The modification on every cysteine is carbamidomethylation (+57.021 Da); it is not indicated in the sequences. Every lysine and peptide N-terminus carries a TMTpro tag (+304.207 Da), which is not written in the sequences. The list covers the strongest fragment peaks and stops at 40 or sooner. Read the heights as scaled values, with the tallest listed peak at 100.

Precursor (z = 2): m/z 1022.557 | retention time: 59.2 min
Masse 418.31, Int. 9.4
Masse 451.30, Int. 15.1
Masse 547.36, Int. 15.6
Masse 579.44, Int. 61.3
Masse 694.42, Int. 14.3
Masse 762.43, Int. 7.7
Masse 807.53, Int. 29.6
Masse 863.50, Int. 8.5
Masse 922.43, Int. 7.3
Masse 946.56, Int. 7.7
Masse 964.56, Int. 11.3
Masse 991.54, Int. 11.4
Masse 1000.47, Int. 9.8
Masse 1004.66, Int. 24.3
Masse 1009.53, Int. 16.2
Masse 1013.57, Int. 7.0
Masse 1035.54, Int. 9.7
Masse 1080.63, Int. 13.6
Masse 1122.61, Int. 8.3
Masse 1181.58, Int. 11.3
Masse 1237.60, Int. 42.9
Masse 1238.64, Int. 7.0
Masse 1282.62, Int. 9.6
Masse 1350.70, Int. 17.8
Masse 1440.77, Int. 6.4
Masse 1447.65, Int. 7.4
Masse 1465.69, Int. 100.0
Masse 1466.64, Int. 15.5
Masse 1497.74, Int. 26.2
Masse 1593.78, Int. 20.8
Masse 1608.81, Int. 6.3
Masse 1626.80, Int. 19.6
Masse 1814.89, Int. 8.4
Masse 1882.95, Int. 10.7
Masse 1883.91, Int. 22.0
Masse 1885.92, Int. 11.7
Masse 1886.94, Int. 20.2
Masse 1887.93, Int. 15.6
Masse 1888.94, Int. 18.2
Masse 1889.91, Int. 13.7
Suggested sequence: LEGGTTTASDIDGAK (99%)
Chemical formula: C74[13C]14H148N18[15N]4O32; Backbone bonds with an ion: 12 of 14; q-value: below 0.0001; Protein: Dimeric protein (KY5_3683c, A0A291QAI4); Taxon: Streptomyces formicae; Neutral mass: 2043.099 Da; Residues whose order the peaks leave open: G4-T5, G13-A14
Labelled peaks:
- b1, 418.31
- y1, 451.30
- b2, 547.36
- y3, 579.44
- y4, 694.42
- b5, 762.43
- y5, 807.53
- b6, 863.50
- y6, 922.43
- b7-H2O, 946.56
- b7, 964.56
- y7-H2O, 991.54
- y7, 1009.53
- precursor-H2O^2+, 1013.57
- b8, 1035.54
- y8, 1080.63
- b9, 1122.61
- y9, 1181.58
- b10, 1237.60
- b10 isotope, 1238.64
- y10, 1282.62
- b11, 1350.70
- y12, 1440.77
- b12-H2O, 1447.65
- b12, 1465.69
- b12 isotope, 1466.64
- y13, 1497.74
- b14, 1593.78
- y14-H2O, 1608.81
- y14, 1626.80

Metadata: The origin of the sample is Streptomyces formicae. Sample conditions: material: whole-cell biomass; medium: SFM agar; time: 5 days growth. For digestion, trypsin was used. Tandem mass spectra were obtained on Orbitrap Eclipse by means of CID fragmentation. Expect fragment mass errors of up to 0.5 m/z.